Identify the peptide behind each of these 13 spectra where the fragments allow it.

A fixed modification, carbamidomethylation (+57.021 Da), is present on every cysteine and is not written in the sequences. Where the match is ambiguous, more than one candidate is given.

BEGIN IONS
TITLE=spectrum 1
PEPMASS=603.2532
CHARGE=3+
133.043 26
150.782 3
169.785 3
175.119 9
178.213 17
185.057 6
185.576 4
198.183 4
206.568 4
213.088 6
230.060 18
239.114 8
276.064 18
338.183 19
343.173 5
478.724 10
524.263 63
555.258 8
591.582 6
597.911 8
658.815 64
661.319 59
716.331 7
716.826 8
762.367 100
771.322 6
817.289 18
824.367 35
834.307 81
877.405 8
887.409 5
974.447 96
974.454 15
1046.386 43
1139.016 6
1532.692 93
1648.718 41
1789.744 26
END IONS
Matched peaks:
- 175.119: y(1)+
- 338.183: y(2)+
- 524.263: y(3)+
- 661.319: y(4)+
- 762.367: y(5)+
- 877.405: y(6)+
- 974.447: y(7)+
- 658.815: y(10)++
- 716.331: y(11)++
- 1532.692: y(12)+
- 824.367: y(13)++
- 276.064: b(2)+
- 834.307: b(7)+
- 1046.386: b(9)+
- 478.724: y(7)-H2O++
- 817.289: b(7)-NH3+
- 133.043: a(1)+
- 213.088: internal-DP
- 239.114: internal-TH
- 343.173: internal-DAR
- 716.826: y(11)++ isotope
Matches: {"CDTDARDPDTHWYR": "99%"}
Theoretical neutral mass: 1806.7380 Da | Precursor mass error: -0.1 ppm | Bond coverage: 11 of 13 | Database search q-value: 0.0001

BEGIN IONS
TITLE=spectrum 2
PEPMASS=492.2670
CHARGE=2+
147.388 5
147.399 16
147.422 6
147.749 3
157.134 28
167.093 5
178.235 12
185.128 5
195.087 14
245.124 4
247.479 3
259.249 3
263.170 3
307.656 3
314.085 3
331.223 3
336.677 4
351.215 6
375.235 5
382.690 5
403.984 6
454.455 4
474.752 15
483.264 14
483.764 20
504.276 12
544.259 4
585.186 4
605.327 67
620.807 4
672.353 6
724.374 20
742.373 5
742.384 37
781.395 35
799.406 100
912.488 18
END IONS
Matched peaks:
- 375.235: y(3)+
- 504.276: y(4)+
- 605.327: y(5)+
- 742.384: y(6)+
- 799.406: y(7)+
- 912.488: y(8)+
- 185.128: b(2)+
- 245.124: y(2)-NH3+
- 724.374: y(6)-H2O+
- 781.395: y(7)-H2O+
- 157.134: a(2)+
- 483.264: parent-H2O++
- 167.093: internal-GH-CO
- 195.087: internal-GH
Matches: {"ALGHTEISR": "99%"}
Theoretical neutral mass: 982.5196 Da | Precursor mass error: -0.1 ppm | Bond coverage: 6 of 8 | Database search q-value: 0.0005

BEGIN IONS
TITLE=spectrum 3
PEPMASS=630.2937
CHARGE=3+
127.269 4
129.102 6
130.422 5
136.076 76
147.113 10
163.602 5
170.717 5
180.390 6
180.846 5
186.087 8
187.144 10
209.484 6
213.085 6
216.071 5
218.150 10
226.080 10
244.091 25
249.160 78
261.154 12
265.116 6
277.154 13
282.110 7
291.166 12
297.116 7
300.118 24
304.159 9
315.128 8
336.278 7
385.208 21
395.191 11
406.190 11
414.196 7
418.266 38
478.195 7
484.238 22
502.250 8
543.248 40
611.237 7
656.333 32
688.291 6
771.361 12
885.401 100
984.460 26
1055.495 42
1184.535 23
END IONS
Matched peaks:
- 147.113: y(1)+
- 291.166: y(3)+
- 543.248: y(5)+
- 656.333: y(6)+
- 771.361: y(7)+
- 885.401: y(8)+
- 984.460: y(9)+
- 1055.495: y(10)+
- 1184.535: y(11)+
- 277.154: b(2)+
- 406.190: b(3)+
- 129.102: y(1)-H2O+
- 688.291: b(6)-NH3+
- 249.160: a(2)+
- 186.087: internal-NA
- 226.080: internal-EN-H2O
- 244.091: internal-EN
- 297.116: internal-ENA-H2O
- 315.128: internal-ENA
- 414.196: internal-NEAV
- 136.076: Y immonium
Matches: {"IYENANEAVNDIHDGSK": "99%"}
Theoretical neutral mass: 1887.8599 Da | Precursor mass error: -0.3 ppm | Bond coverage: 11 of 16 | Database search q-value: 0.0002

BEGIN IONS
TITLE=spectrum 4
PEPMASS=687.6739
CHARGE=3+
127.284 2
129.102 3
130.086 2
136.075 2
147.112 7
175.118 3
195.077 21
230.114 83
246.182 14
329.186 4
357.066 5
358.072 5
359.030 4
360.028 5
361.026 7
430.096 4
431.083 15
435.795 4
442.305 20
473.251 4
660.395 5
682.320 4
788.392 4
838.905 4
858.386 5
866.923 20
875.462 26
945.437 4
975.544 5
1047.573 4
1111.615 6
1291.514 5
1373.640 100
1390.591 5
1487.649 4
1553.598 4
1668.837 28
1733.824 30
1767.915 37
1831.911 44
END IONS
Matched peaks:
- 147.112: y(1)+
- 246.182: y(2)+
- 442.305: y(4)+
- 875.462: y(8)+
- 866.923: y(16)++
- 1831.911: y(17)+
- 230.114: b(2)+
- 329.186: b(3)+
- 129.102: y(1)-H2O+
- 130.086: y(1)-NH3+
- 1668.837: y(16)-CH4SO+
- 1767.915: y(17)-CH4SO+
- 136.075: Y immonium
Matches: {"TQVGTGYQDHVSQM[Oxidation]APVVK": "90%"}
Theoretical neutral mass: 2059.9997 Da | Precursor mass error: +0.1 ppm | Bond coverage: 6 of 18 | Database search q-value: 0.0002

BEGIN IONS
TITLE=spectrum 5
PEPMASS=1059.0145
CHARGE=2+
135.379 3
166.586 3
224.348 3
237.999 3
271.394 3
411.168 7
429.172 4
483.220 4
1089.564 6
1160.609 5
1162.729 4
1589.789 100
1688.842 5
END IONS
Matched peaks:
- 1089.564: y(12)+
- 1160.609: y(13)+
- 1589.789: y(18)+
- 1688.842: y(19)+
- 429.172: b(5)+
Matches: {"EGGNAVPSSSAAGASGNAVTGVTR": "60%", "another sequence or form": "40%"}

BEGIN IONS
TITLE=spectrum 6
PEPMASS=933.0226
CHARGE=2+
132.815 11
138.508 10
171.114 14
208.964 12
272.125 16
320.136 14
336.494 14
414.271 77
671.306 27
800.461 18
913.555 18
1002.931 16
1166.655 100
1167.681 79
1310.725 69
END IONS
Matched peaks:
- 414.271: y(4)+
- 800.461: y(8)+
- 1166.655: y(12)+
- 1310.725: y(14)+
- 171.114: b(2)+
- 272.125: internal-VGD
Matches: {"GIVGDIGSPGVIVTGEPGIK": "90%"}
Theoretical neutral mass: 1864.0306 Da | Precursor mass error: +0.0 ppm | Bond coverage: 5 of 19 | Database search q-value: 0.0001

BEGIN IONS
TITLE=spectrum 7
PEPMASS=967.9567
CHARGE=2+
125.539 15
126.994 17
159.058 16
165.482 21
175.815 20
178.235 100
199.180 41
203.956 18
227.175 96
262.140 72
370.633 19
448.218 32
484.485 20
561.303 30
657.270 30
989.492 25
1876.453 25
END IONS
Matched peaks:
- 262.140: y(2)+
- 448.218: y(3)+
- 561.303: y(4)+
- 989.492: y(8)+
- 227.175: b(2)+
- 199.180: a(2)+
Matches: {"ILVEDM[Oxidation]NDDEALLWDK": "90%"}
Theoretical neutral mass: 1933.8979 Da | Precursor mass error: +0.5 ppm | Bond coverage: 5 of 15 | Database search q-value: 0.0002

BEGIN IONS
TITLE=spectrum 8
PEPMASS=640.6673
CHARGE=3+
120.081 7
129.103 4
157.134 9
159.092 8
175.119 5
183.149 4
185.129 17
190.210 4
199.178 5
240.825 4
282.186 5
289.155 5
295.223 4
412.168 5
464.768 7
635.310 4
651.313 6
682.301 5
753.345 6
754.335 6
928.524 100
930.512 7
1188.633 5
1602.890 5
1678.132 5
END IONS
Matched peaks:
- 175.119: y(1)+
- 928.524: y(8)+
- 464.768: y(8)++
- 185.129: b(2)+
- 157.134: a(2)+
- 120.081: F immonium
Matches: {"IAMTEADFLPQLESAKR": "60%", "another sequence or form": "40%"}

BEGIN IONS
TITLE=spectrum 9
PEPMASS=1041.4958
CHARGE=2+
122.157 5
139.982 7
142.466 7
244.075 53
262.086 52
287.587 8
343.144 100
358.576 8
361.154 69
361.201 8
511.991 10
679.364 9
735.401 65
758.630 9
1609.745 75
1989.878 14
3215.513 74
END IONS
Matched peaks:
- 735.401: y(6)+
- 262.086: b(2)+
- 361.154: b(3)+
- 244.075: b(2)-H2O+
- 343.144: b(3)-H2O+
Matches: {"CTVIPGSSEETWPQSIYK": "60%", "another sequence or form": "40%"}

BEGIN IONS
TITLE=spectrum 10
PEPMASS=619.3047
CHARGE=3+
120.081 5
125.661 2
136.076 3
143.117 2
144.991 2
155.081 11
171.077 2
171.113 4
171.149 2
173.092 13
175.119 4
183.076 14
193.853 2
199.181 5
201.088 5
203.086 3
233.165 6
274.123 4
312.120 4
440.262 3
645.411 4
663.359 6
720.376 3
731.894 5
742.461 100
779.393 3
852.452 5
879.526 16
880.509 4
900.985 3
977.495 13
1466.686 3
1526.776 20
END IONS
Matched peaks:
- 175.119: y(1)+
- 645.411: y(5)+
- 742.461: y(6)+
- 879.526: y(7)+
- 440.262: y(7)++
- 663.359: y(11)++
- 720.376: y(12)++
- 1526.776: y(13)+
- 201.088: b(2)+
- 183.076: b(2)-H2O+
- 312.120: b(3)-H2O+
- 173.092: a(2)+
- 143.117: internal-AV-CO
- 171.113: internal-AV
- 120.081: F immonium
Matches: {"EAESNM[Oxidation]EAVHPPIFLR": "99%"}
Theoretical neutral mass: 1854.8934 Da | Precursor mass error: -0.6 ppm | Bond coverage: 8 of 15 | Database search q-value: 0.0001

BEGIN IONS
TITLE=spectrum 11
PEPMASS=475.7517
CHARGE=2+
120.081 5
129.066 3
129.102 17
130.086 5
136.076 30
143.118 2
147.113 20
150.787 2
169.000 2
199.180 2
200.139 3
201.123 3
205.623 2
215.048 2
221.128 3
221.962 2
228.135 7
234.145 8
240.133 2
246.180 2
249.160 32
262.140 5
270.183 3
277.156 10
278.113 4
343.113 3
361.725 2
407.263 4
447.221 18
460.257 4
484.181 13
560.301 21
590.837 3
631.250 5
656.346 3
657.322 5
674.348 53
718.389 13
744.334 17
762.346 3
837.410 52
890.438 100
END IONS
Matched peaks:
- 147.113: y(1)+
- 262.140: y(2)+
- 447.221: y(4)+
- 560.301: y(5)+
- 674.348: y(6)+
- 837.410: y(7)+
- 277.156: b(2)+
- 129.102: y(1)-H2O+
- 130.086: y(1)-NH3+
- 657.322: y(6)-NH3+
- 249.160: a(2)+
- 200.139: internal-NL-CO
- 228.135: internal-NL
- 278.113: internal-YN
- 136.076: Y immonium
Matches: {"IYNLGQDK": "99%"}
Theoretical neutral mass: 949.4869 Da | Precursor mass error: +2.1 ppm | Bond coverage: 6 of 7 | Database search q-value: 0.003

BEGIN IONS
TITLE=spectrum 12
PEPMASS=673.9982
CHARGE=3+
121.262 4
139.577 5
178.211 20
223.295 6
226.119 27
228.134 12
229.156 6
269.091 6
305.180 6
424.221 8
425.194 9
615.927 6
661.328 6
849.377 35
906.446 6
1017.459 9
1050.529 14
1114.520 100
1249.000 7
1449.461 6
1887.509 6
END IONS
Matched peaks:
- 849.377: y(7)+
- 425.194: y(7)++
- 1017.459: y(9)+
- 1114.520: y(10)+
- 228.134: b(2)+
- 1050.529: y(10)-CH4SO+
- 226.119: internal-QP
- 424.221: internal-QPTP
Matches: {"VQPTPQPSAPPAPQQDM[Oxidation]SK": "60%", "another sequence or form": "40%"}

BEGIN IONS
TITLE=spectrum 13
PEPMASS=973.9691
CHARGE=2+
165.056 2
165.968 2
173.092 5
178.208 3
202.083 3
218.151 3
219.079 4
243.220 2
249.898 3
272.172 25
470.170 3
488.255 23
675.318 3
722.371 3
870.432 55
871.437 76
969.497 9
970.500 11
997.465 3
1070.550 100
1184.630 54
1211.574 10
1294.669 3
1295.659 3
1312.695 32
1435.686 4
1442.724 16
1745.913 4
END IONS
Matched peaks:
- 272.172: y(2)+
- 870.432: y(8)+
- 969.497: y(9)+
- 1070.550: y(10)+
- 1442.724: y(13)+
- 173.092: b(2)+
- 1294.669: y(12)-NH3+
- 202.083: internal-SN
- 219.079: internal-MS
- 970.500: y(9)+ isotope
Matches: {"TAMSNMQITVPVADSEPR": "90%"}
Theoretical neutral mass: 1945.9237 Da | Precursor mass error: -0.1 ppm | Bond coverage: 6 of 17 | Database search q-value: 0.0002

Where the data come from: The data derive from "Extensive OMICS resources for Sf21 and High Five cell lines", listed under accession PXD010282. The study covers Spodoptera frugiperda and Trichoplusia ni. The peptides come from proteins digested with trypsin. Peaks come from MaxQuant's processed lists, in which most multiply charged fragments are given as 1+.